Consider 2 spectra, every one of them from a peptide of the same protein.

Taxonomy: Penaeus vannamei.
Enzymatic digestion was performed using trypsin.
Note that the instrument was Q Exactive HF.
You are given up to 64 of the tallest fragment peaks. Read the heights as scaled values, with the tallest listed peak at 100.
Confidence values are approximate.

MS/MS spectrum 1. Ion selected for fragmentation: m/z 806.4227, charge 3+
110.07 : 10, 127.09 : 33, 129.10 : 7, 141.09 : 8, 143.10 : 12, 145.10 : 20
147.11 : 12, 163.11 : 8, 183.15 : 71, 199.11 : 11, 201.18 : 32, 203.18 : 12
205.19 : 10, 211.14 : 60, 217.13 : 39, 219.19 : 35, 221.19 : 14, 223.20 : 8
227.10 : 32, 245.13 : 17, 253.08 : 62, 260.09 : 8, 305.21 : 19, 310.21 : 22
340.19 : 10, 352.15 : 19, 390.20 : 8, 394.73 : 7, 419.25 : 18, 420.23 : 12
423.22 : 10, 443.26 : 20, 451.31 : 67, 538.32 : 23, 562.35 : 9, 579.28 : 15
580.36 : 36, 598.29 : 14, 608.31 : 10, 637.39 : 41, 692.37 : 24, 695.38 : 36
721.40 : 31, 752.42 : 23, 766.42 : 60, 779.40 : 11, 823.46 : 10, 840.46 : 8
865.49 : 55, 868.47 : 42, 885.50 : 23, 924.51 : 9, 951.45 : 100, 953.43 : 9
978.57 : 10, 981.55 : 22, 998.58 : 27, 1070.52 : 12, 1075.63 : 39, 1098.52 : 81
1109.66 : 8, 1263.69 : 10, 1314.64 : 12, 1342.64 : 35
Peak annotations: 451.31 is y1 +K[iTRAQ8plex], 580.36 is y2 +E, 695.38 is y3 +D, 766.42 is y4 +A, 865.49 is y5 +V, 978.57 is y6 +I, 1075.63 is y7 +P, 538.32 is y7²⁺, 419.25 is b1 +[iTRAQ8plex]-N, 579.28 is b2 +C[Carbamidomethyl], 692.37 is b3 +L, 779.40 is b4 +S, 951.45 is b6 +GD, 1098.52 is b7 +F, 1342.64 is b9 +PF, 562.35 is y2-H2O, 1070.52 is a7, 1314.64 is a9, 260.09 is int(SGD), 310.21 is int(PIV)
Hits: {"[iTRAQ8plex]-NC[Carbamidomethyl]LSGDFPFPIVADEK[iTRAQ8plex]": "99%"}

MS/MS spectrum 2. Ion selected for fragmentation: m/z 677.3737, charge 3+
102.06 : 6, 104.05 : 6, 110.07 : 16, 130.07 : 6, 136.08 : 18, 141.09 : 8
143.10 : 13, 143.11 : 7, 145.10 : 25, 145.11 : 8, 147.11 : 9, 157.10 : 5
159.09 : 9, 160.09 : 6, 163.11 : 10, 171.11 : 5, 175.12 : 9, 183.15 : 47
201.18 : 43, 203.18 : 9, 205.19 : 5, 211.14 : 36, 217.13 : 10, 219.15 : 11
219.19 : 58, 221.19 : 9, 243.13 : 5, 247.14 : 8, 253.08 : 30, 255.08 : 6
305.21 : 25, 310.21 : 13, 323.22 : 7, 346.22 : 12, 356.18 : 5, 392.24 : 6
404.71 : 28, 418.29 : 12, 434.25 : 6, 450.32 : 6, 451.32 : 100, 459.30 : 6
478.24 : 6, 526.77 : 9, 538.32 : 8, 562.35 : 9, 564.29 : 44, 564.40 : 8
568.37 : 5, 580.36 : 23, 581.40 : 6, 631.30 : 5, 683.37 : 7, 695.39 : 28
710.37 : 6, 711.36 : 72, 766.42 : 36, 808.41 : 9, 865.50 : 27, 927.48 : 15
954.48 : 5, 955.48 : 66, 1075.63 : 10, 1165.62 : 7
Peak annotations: 451.32 is y1 +K[iTRAQ8plex], 580.36 is y2 +E, 695.39 is y3 +D, 766.42 is y4 +A, 865.50 is y5 +V, 1075.63 is y7 +PI, 538.32 is y7²⁺, 392.24 is b1 +[iTRAQ8plex]-S, 564.29 is b3 +GD, 711.36 is b4 +F, 808.41 is b5 +P, 955.48 is b6 +F, 1165.62 is b8 +PI, 562.35 is y2-H2O, 683.37 is a4, 927.48 is a6, 171.11 is int(VA), 183.15 is int(PI-CO), 211.14 is int(PI), 310.21 is int(PIV), 102.06 is E immonium, 305.21 is intact tag
Hits: {"[iTRAQ8plex]-SGDFPFPIVADEK[iTRAQ8plex]": "99%"}

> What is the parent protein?
1-Cys peroxiredoxin (C7M84_018764, A0A423SGR7).

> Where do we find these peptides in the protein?
NCLSGDFPFPIVADEK (87-102), SGDFPFPIVADEK (90-102).

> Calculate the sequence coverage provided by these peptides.
Residue count: 16 covered of 219 total (7%).